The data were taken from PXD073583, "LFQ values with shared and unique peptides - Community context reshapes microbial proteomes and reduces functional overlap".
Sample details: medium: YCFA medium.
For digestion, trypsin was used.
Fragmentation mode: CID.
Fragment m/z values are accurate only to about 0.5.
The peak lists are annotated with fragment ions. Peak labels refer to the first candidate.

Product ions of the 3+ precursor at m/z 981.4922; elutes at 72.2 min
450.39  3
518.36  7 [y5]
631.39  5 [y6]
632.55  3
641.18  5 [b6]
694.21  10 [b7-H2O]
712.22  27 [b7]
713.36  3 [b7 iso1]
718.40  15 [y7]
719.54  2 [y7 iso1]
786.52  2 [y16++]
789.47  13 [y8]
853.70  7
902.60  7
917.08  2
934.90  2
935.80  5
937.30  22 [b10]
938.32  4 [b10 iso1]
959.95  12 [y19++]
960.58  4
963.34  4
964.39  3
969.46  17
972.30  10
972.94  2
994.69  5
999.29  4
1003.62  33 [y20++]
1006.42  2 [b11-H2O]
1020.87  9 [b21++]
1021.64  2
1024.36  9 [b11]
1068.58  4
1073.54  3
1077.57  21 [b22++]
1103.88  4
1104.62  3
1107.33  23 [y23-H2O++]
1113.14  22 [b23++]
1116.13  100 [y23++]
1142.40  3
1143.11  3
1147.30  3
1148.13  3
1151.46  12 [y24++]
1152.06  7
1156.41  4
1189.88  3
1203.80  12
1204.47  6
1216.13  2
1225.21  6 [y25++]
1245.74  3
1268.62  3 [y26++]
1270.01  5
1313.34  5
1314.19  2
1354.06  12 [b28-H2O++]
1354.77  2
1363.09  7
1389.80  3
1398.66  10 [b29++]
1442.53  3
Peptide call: AAYTSFAPGASPSYGAEQNGLLASLNSVAK 0.90
Modified residues: none | Formula: C130H200N34O44 | Calculated monoisotopic mass: 2941.4458 Da | Explained intensity: 70% | Bond coverage: 13 of 29 | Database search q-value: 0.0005 | From protein: Formate acetyltransferase (SAMN02745229_02783, A0A1M5ZWD1) | Species: Butyrivibrio fibrisolvens | Measured neutral mass: 2941.455 Da | Order not shown by the fragments: A1-T4, P8-A10, P12-Y14, G15-L21, N26-A29